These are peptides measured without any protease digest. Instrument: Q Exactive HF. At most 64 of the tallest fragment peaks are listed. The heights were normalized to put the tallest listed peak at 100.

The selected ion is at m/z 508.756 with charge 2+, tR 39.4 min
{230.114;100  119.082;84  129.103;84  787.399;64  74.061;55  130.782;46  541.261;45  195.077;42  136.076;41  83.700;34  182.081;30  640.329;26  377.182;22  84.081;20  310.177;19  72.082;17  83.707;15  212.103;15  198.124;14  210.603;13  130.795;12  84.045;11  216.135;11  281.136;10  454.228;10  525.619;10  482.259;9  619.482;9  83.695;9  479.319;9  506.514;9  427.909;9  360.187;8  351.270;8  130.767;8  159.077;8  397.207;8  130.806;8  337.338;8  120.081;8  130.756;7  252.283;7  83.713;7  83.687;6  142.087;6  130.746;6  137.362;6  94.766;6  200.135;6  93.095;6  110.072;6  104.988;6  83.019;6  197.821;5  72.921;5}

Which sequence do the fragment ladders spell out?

The precursor, m/z 508.756 with charge state 2+, has neutral mass 1015.497 Da.

y series, read from the C-terminus, starting from water plus a proton (19.018):
y1 182.081: +163.063 = Y
y2 310.177: +128.096 = K
y3 397.207: +87.030 = S
y4 454.228: +57.021 = G
y5 541.261: +87.033 = S
y6 640.329: +99.068 = V
y7 787.399: +147.070 = F
Subtracting the last y ion from MH+: 229.11 = possibly Q + T (order not shown)

b ladder, read from the N-terminal end, beginning with a proton (1.007):
b2 230.114: +229.107 = possibly Q + T (order not shown)
b3 377.182: +147.068 = F

The steps fix <229.107>FVSGSKY, where a mass stands for residues that they leave open.

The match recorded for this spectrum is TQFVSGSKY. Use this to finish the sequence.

229.107: TQ, 229.106 by calculation
Calculated mass 1015.497 Da; observed 1015.497 Da.

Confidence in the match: high, 99%
Peak labels: 182.081 is y1, 310.177 is y2, 397.207 is y3, 454.228 is y4, 541.261 is y5, 640.329 is y6, 787.399 is y7, 230.114 is b2, 377.182 is b3, 212.103 is b2-H2O, 74.061 is a1, 198.124 is internal SK-H2O, 216.135 is internal SK, 360.187 is internal SGSK, 72.082 is V immonium, 84.045 is Q-NH3 immonium, 84.081 is K-NH3 immonium, 120.081 is F immonium, 136.076 is Y immonium